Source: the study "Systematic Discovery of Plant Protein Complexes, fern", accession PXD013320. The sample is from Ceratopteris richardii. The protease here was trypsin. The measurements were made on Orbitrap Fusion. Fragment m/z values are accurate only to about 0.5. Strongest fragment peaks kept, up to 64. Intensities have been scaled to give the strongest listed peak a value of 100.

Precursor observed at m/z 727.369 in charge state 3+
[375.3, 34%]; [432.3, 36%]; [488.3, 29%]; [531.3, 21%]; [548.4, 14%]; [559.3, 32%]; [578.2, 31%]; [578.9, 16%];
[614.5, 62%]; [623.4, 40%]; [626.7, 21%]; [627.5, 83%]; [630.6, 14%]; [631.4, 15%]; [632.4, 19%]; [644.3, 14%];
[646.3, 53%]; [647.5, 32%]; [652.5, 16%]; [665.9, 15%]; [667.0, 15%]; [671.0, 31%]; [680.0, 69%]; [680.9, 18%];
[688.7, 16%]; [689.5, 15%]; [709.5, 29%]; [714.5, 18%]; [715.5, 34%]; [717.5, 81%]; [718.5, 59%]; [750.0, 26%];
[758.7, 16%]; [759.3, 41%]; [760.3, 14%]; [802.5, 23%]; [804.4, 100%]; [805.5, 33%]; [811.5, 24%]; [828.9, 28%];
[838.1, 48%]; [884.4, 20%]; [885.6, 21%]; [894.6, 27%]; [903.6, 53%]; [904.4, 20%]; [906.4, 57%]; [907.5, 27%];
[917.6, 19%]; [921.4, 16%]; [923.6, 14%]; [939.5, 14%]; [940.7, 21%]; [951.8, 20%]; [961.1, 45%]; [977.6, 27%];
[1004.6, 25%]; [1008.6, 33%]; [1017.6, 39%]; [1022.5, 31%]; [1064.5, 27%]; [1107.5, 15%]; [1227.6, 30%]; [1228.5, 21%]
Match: SAASHVMTVYESLSASAIDIK - 0.99
Modified residues: none
Calculated mass: 2179.0831 Da
Explained intensity: 42%
Cleavages seen: 11 of 20
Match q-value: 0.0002
Organism: Ceratopteris richardii
Fragment matches:
[375.3, 34%] [y3+]; [432.3, 36%] [unassigned]; [488.3, 29%] [y4+]; [531.3, 21%] [unassigned]; [548.4, 14%] [unassigned]; [559.3, 32%] [y5+]; [578.2, 31%] [unassigned]; [578.9, 16%] [unassigned];
[614.5, 62%] [unassigned]; [623.4, 40%] [unassigned]; [626.7, 21%] [unassigned]; [627.5, 83%] [unassigned]; [630.6, 14%] [unassigned]; [631.4, 15%] [unassigned]; [632.4, 19%] [b12++]; [644.3, 14%] [unassigned];
[646.3, 53%] [y6+]; [647.5, 32%] [unassigned]; [652.5, 16%] [unassigned]; [665.9, 15%] [unassigned]; [667.0, 15%] [unassigned]; [671.0, 31%] [unassigned]; [680.0, 69%] [b13-H2O++]; [680.9, 18%] [unassigned];
[688.7, 16%] [b13++]; [689.5, 15%] [unassigned]; [709.5, 29%] [unassigned]; [714.5, 18%] [unassigned]; [715.5, 34%] [unassigned]; [717.5, 81%] [y7+]; [718.5, 59%] [unassigned]; [750.0, 26%] [unassigned];
[758.7, 16%] [unassigned]; [759.3, 41%] [unassigned]; [760.3, 14%] [unassigned]; [802.5, 23%] [b16-H2O++]; [804.4, 100%] [y8+]; [805.5, 33%] [y8+ M+1]; [811.5, 24%] [b16++]; [828.9, 28%] [unassigned];
[838.1, 48%] [b17-H2O++]; [884.4, 20%] [b9+]; [885.6, 21%] [unassigned]; [894.6, 27%] [b18-H2O++]; [903.6, 53%] [b18++]; [904.4, 20%] [unassigned]; [906.4, 57%] [unassigned]; [907.5, 27%] [unassigned];
[917.6, 19%] [y9+]; [921.4, 16%] [unassigned]; [923.6, 14%] [unassigned]; [939.5, 14%] [unassigned]; [940.7, 21%] [unassigned]; [951.8, 20%] [unassigned]; [961.1, 45%] [b19++]; [977.6, 27%] [unassigned];
[1004.6, 25%] [y10+]; [1008.6, 33%] [b20-H2O++]; [1017.6, 39%] [b20++]; [1022.5, 31%] [unassigned]; [1064.5, 27%] [unassigned]; [1107.5, 15%] [unassigned]; [1227.6, 30%] [unassigned]; [1228.5, 21%] [unassigned]